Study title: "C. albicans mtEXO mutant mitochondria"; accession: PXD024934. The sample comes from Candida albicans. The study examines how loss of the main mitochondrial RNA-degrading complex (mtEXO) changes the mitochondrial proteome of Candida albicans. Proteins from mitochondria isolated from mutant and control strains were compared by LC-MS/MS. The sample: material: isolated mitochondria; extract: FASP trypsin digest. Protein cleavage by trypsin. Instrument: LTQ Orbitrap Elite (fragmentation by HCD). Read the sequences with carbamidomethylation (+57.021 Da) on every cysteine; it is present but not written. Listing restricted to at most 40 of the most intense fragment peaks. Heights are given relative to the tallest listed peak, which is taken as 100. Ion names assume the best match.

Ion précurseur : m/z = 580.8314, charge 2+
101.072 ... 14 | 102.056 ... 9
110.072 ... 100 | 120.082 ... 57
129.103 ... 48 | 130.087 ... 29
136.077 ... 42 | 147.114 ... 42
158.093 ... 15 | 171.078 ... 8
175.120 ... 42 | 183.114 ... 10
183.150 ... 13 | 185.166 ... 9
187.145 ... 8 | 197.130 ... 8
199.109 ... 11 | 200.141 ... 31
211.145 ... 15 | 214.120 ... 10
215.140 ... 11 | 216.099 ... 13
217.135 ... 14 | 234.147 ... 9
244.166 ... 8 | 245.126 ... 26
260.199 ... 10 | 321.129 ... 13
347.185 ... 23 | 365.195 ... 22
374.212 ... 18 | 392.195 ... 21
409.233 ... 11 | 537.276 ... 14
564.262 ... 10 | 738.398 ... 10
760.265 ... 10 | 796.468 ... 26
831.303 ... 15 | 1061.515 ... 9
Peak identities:
110.07	imm(H)
129.10	y1-H2O
147.11	y1
136.08	imm(Y)
200.14	a2
130.09	y1-NH3
796.47	y6
347.19	b3-H2O
365.20	b3
374.21	internal PIY
211.15	internal PI
537.28	internal PIYY
183.15	internal PI-CO
260.20	y2
738.40	b6
Sequence: NIHPIYYIK - 99%
PTMs: none
Elemental formula: C57H85N13O13
Calculated monoisotopic mass: 1159.6390 Da
Precursor error: +8.0 ppm
Intensity explained: 55%
Bonds covered: 4 of 8
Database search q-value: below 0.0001
Protein match: KRR1 small subunit processome component (KRR1, Q59W63)
Position in protein: 193-201
Order not shown by the fragments: N1-H3, P4-Y6